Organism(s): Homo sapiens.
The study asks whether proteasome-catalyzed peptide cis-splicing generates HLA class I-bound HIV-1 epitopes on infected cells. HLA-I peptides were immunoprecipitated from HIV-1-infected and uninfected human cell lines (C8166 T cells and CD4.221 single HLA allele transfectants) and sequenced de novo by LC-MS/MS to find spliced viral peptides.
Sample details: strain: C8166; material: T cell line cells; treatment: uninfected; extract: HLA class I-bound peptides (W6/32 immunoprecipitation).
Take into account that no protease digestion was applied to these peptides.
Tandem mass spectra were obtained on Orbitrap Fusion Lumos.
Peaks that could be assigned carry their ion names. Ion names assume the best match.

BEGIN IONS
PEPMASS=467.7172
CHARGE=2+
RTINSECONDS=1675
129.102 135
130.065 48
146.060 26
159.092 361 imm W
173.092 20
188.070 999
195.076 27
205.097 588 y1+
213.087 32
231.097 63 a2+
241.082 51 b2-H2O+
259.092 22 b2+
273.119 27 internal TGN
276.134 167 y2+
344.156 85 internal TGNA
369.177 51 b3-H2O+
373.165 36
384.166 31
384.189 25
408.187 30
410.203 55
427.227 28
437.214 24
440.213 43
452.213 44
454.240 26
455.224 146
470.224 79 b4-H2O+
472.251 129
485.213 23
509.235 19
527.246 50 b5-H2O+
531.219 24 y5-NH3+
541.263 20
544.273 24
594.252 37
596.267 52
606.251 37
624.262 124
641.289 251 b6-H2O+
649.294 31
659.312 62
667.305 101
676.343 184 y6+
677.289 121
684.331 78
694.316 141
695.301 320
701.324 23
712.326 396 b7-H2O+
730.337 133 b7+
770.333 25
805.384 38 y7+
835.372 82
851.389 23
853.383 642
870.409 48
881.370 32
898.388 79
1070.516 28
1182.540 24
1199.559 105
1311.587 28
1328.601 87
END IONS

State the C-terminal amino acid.
Tryptophan, i.e. W.

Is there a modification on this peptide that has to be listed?
None to report.

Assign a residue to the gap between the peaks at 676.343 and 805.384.
The residue matching the gap of 129.041 is glutamate (E), residue mass 129.043.

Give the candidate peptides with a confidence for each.
EEKTGNAW
Confidence in the match: near certain, 99%

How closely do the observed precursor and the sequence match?
We calculate m/z 467.7169, so the error is +0.7 ppm.

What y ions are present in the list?
y1, y2, y6 and y7.

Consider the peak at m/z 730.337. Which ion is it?
The ion at m/z 730.337 is b7+, corresponding to the first 7 residues (EEKTGNA), charge 1+.